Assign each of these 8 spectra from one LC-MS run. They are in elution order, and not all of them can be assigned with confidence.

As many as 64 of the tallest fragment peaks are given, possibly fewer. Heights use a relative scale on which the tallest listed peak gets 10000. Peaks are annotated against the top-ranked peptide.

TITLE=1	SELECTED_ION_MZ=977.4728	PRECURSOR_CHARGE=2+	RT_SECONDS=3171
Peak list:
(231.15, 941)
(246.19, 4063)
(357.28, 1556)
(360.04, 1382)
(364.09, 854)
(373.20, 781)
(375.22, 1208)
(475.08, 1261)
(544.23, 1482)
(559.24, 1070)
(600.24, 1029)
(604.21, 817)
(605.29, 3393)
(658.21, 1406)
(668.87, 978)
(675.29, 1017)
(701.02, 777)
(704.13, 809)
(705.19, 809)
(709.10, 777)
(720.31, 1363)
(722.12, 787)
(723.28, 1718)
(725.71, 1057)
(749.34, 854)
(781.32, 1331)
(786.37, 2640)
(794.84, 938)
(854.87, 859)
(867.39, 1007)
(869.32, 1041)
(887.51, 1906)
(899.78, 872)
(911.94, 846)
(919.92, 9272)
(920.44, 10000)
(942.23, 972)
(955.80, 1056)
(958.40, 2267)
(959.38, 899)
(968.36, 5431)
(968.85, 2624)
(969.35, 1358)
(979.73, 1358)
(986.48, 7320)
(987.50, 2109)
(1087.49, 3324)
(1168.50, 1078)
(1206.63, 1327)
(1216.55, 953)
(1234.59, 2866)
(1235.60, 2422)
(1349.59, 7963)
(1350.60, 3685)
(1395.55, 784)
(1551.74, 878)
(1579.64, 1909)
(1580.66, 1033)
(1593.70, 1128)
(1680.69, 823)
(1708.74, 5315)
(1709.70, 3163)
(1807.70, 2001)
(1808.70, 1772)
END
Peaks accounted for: 246.19 is y2 +VK; 375.22 is y3 +E; 605.29 is y5 +TE; 720.31 is y6 +D; 867.39 is y7 +F; 1168.50 is y10 +TVT; 1395.55 is y12 +VQ; 920.44 is y16(2+); 373.20 is b3 +DTR; 559.24 is b5 +GE; 658.21 is b6 +V; 786.37 is b7 +Q; 887.51 is b8 +T; 986.48 is b9 +V; 1087.49 is b10 +T; 544.23 is b10(2+); 1234.59 is b11 +F; 1349.59 is b12 +D; 675.29 is b12(2+); 1579.64 is b14 +TE; 1708.74 is b15 +E; 854.87 is b15(2+); 1807.70 is b16 +V; 357.28 is y3-H2O; 1216.55 is b11-H2O; 1206.63 is a11; 1551.74 is a14; 869.32 is b8-H2O or y15(2+); 987.50 is b9 isotope; 1235.60 is b11 isotope; 1350.60 is b12 isotope; 1580.66 is b14 isotope; 1709.70 is b15 isotope; 1808.70 is b16 isotope
Top candidate: DTRGEVQTVTFDTEEVK - 99%
PTMs: none
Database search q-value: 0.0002
Protein's organism: Homo sapiens

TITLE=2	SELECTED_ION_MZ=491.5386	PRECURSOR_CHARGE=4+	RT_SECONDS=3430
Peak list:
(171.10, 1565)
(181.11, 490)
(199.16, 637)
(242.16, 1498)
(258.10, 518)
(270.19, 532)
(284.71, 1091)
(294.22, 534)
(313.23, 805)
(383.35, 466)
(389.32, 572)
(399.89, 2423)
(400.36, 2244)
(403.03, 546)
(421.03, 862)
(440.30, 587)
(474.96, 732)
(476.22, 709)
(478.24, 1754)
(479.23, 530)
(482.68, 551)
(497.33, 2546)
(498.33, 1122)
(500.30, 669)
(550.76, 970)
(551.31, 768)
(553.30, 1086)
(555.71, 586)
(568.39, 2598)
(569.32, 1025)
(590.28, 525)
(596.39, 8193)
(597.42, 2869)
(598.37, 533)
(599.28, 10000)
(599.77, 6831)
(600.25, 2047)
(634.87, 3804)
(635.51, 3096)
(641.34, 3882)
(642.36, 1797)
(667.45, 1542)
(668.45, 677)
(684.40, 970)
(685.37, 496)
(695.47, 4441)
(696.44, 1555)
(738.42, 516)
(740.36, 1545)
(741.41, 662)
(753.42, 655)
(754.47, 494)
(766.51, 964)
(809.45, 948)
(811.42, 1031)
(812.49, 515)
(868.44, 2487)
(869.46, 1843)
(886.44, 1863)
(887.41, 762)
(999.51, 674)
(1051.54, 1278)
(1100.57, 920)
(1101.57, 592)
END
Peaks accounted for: 389.32 is y3 +LEK; 886.44 is y7; 999.51 is y8 +L; 500.30 is y8(2+); 1100.57 is y9 +T; 550.76 is y9(2+); 599.28 is y10(2+) +P; 634.87 is y11(2+) +A; 684.40 is y12(2+) +V; 270.19 is b2 +LR; 440.30 is b4 +VA; 497.33 is b5 +G; 596.39 is b6 +V; 695.47 is b7 +V; 766.51 is b8 +A; 258.10 is y2-H2O; 868.44 is y7-H2O; 753.42 is y14-H2O(2+); 242.16 is a2; 568.39 is a6; 667.45 is a7; 498.33 is b5 isotope; 597.42 is b6 isotope; 696.44 is b7 isotope; 887.41 is y7 isotope; 1101.57 is y9 isotope
Top candidate: LRVAGVVAPTLPREDLEK - 99%
PTMs: none
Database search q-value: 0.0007
Protein's organism: Homo sapiens

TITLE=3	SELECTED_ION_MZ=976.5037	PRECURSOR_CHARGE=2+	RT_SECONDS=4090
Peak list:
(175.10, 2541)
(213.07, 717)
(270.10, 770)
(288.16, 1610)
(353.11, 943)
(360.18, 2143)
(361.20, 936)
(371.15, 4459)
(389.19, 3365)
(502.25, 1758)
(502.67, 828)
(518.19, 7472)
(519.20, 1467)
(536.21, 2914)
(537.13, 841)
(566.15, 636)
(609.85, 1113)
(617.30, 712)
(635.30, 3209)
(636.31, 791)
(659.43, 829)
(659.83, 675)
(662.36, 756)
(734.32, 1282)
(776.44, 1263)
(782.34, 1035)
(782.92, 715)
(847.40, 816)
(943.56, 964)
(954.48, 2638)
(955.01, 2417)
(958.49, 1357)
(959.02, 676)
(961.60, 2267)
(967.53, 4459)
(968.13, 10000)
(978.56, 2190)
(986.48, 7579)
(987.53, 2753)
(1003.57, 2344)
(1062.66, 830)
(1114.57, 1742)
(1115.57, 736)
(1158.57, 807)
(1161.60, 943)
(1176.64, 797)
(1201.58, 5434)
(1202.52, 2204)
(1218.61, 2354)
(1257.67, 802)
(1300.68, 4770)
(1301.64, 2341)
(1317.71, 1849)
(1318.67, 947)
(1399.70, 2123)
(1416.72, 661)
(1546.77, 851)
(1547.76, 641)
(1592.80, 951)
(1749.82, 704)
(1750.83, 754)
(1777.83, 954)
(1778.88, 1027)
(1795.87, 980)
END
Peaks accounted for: 175.10 is y1 +R; 360.18 is y4 +GGA; 1003.57 is y9; 502.25 is y9(2+); 566.15 is y10(2+) +Q; 1218.61 is y11 +S; 609.85 is y11(2+); 1317.71 is y12 +V; 659.43 is y12(2+); 1416.72 is y13 +V; 782.34 is y14(2+) +F; 288.16 is b3 +(ac)-STG; 389.19 is b4 +T; 536.21 is b5 +F; 635.30 is b6 +V; 734.32 is b7 +V; 1592.80 is b14; 1777.83 is b17 +GGA; 662.36 is y6-NH3; 776.44 is y7-NH3; 986.48 is y9-NH3; 1114.57 is y10-NH3; 1201.58 is y11-NH3; 1300.68 is y12-NH3; 1399.70 is y13-NH3; 1546.77 is y14-NH3; 213.07 is b2-H2O; 270.10 is b3-H2O; 371.15 is b4-H2O; 518.19 is b5-H2O; 617.30 is b6-H2O; 1749.82 is a17; 967.53 is prec-H2O(2+); 519.20 is b5-H2O isotope; 537.13 is b5 isotope; 636.31 is b6 isotope; 987.53 is y9-NH3 isotope; 1115.57 is y10-NH3 isotope; 1202.52 is y11-NH3 isotope; 1301.64 is y12-NH3 isotope; 1318.67 is y12 isotope; 1547.76 is y14-NH3 isotope; 1778.88 is b17 isotope
Top candidate: (ac)-STGTFVVSQPLNYRGGAR - 99%
PTMs: acetylation on the N-terminus
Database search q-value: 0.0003
Protein's organism: Homo sapiens

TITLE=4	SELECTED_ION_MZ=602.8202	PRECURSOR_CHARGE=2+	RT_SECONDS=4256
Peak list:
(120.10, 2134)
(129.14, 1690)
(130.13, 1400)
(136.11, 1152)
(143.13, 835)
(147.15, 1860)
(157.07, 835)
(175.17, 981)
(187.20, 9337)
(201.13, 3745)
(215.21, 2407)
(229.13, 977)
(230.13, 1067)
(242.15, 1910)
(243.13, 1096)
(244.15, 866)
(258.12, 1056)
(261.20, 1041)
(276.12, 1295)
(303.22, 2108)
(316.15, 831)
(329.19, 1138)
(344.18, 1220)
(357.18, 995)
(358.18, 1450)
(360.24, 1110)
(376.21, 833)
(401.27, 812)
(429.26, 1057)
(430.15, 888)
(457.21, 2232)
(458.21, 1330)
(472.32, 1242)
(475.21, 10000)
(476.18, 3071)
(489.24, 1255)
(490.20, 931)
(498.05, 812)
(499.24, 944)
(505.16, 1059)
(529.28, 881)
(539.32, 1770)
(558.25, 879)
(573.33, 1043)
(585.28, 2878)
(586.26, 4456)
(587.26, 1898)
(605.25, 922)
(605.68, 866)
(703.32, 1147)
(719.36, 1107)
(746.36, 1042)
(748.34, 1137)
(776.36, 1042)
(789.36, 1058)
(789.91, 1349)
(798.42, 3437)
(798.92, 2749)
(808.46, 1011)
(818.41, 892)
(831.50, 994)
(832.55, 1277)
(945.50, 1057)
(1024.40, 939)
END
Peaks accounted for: 175.17 is y1 +R; 472.32 is y4 +PEA; 748.34 is y6 +EF; 230.13 is b2 +QT; 358.18 is b3 +K; 457.21 is b4 +V; 586.26 is b5 +E; 157.07 is y1-H2O; 229.13 is y2-NH3; 357.18 is y3-H2O; 429.26 is a4; 120.10 is F immonium; 587.26 is b5 isotope
Top candidate: QTKVEFPEAR - 75%; VTDLGMVSNLR - 10%
The fragments do not clearly separate these candidates.

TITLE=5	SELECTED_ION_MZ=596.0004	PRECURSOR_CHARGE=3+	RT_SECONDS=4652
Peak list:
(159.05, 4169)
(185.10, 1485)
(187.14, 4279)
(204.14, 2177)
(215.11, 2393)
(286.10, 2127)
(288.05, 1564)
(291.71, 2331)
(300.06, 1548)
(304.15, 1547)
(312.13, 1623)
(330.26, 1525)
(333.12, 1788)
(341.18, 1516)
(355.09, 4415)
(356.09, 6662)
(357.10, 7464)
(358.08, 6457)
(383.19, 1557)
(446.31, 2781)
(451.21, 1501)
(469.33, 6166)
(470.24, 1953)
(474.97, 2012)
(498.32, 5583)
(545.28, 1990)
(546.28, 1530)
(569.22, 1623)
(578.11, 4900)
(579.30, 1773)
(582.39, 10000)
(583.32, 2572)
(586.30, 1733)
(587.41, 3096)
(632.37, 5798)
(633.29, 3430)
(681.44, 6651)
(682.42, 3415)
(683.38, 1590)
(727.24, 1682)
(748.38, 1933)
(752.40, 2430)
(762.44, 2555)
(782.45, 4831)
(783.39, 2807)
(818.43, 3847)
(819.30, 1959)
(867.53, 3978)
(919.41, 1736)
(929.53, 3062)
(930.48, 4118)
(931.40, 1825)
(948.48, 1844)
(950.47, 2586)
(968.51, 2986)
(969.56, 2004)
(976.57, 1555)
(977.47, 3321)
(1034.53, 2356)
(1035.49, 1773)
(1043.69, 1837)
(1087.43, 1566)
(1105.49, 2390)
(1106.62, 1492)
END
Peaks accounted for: 204.14 is y2 +GK; 333.12 is y3 +E; 446.31 is y4 +L; 545.28 is y5 +V; 632.37 is y6 +S; 818.43 is y7 +W; 919.41 is y8 +T; 1034.53 is y9 +D; 1105.49 is y10 +A; 356.09 is b3 +RAQ; 469.33 is b4 +I; 582.39 is b5 +L; 291.71 is b5(2+); 681.44 is b6 +V; 341.18 is b6(2+); 752.40 is b7 +A; 867.53 is b8 +D; 968.51 is b9 +T; 578.11 is b10(2+) +W; 187.14 is y2-NH3; 451.21 is b4-H2O or y8-H2O(2+); 159.05 is W immonium; 470.24 is b4 isotope; 583.32 is b5 isotope; 682.42 is b6 isotope; 819.30 is y7 isotope; 969.56 is b9 isotope; 1035.49 is y9 isotope; 1106.62 is y10 isotope
Top candidate: RAQILVADTWSVLEGK - 99%
PTMs: none
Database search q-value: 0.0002
Protein's organism: Homo sapiens

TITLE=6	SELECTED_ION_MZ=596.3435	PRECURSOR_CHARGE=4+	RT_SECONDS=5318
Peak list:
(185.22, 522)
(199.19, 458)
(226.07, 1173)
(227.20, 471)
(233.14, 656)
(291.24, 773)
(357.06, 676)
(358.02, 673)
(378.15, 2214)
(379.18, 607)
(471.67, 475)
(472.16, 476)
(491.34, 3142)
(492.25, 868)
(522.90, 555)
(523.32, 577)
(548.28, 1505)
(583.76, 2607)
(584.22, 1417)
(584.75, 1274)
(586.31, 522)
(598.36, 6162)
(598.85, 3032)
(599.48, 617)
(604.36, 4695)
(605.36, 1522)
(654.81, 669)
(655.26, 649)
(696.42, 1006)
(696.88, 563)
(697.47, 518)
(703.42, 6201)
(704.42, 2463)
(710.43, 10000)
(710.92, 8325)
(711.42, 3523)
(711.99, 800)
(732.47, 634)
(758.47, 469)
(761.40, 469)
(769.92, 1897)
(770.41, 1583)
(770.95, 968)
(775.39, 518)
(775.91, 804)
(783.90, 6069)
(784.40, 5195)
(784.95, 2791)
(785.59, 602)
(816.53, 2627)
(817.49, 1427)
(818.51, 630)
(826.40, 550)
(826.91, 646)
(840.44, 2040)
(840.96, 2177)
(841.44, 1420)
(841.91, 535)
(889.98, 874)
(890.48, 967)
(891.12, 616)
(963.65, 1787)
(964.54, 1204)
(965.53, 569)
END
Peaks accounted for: 291.24 is y3 +SGK; 378.15 is y4 +S; 491.34 is y5 +I; 604.36 is y6 +L; 703.42 is y7 +V; 816.53 is y8 +L; 963.65 is y9 +F; 548.28 is b10(2+); 710.43 is b13(2+) +VPQ; 783.90 is b14(2+) +F; 840.96 is b15(2+) +L; 890.48 is b16(2+) +V; 379.18 is y4 isotope; 492.25 is y5 isotope; 605.36 is y6 isotope; 704.42 is y7 isotope; 817.49 is y8 isotope; 964.54 is y9 isotope
Top candidate: RPLGSRIEEGVPQFLVLISSGK - 90%
PTMs: none
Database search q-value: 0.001
Protein's organism: Homo sapiens

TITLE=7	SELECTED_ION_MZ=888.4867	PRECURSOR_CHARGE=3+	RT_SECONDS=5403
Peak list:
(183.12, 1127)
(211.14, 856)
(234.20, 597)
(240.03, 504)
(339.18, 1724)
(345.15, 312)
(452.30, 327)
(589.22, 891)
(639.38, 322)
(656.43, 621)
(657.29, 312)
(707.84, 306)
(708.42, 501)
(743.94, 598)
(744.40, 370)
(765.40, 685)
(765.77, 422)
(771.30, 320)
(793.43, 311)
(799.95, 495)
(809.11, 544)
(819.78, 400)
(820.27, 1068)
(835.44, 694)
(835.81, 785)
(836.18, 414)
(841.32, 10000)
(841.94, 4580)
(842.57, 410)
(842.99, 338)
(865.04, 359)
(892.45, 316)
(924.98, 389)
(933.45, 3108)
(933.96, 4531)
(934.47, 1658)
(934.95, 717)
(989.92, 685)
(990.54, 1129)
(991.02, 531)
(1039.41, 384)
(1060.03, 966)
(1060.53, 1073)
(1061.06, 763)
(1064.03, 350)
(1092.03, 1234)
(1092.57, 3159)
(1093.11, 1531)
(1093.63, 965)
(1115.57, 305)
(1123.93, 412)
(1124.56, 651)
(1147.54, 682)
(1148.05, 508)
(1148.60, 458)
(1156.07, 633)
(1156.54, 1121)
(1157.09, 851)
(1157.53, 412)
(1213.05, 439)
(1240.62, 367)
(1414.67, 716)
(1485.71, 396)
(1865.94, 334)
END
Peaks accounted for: 234.20 is y2 +SK; 589.22 is y5 +PEE; 1414.67 is y13; 707.84 is y13(2+); 1485.71 is y14 +A; 1865.94 is y18; 933.96 is y18(2+); 990.54 is y19(2+) +L; 1092.57 is y21(2+) +GM(ox); 1156.54 is y22(2+) +Q; 771.30 is y22(3+); 841.32 is y24(3+) +PL; 865.04 is y25(3+) +A; 240.03 is b3 +AAP; 345.15 is y3-H2O
Top candidate: AAPLQGM(ox)LPGLLAPLRTLSGTPEESK - 90%
PTMs: oxidation on M7
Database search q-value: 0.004
Protein's organism: Homo sapiens

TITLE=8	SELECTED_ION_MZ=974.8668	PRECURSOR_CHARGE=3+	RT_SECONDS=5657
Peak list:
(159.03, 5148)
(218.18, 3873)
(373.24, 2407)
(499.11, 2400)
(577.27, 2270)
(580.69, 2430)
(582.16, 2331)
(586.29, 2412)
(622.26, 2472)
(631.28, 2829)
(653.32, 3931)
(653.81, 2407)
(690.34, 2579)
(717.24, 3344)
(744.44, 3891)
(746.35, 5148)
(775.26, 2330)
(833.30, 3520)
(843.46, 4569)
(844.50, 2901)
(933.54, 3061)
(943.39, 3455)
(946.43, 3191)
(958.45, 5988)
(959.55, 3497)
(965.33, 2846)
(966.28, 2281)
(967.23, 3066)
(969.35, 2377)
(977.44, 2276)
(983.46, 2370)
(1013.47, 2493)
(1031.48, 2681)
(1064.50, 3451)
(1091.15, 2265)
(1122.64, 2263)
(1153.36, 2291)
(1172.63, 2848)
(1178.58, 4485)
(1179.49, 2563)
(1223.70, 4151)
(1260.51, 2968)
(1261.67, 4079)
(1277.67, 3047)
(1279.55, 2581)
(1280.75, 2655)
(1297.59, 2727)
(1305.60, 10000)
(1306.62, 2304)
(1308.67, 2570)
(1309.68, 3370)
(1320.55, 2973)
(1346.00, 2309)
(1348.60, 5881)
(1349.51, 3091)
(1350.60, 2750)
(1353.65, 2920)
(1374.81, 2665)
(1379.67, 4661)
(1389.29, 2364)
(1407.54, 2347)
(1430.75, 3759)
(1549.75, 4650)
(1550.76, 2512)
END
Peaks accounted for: 218.18 is y2 +AK; 933.54 is y8; 1308.67 is y11 +NFN; 1379.67 is y12 +A; 690.34 is y12(2+); 1549.75 is y14 +GL; 775.26 is y14(2+); 983.46 is y19(2+); 631.28 is b5; 744.44 is b6 +L; 843.46 is b7 +V; 958.45 is b8 +D; 1430.75 is b14; 1353.65 is b25(2+); 1374.81 is y26-H2O(2+); 1172.63 is b11-NH3; 1031.48 is b20(2+) or y20-H2O(2+); 1260.51 is b12 or y24-H2O(2+); 959.55 is b8 isotope; 1550.76 is y14 isotope
Top candidate: RDIVFLVDGSSALGLANFNAIRDFIAK - 90%
PTMs: none
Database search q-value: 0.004
Protein's organism: Homo sapiens

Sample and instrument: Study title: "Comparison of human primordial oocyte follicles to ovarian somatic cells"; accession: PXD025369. The biological material was derived from Homo sapiens. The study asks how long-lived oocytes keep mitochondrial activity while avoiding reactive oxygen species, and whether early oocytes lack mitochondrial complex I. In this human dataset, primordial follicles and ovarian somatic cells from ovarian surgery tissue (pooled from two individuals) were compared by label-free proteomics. Sample conditions: clinical group: ovarian surgery patients. Protease: trypsin. Run on Orbitrap Eclipse, fragmented with HCD. Expect fragment mass errors of up to 0.5 m/z.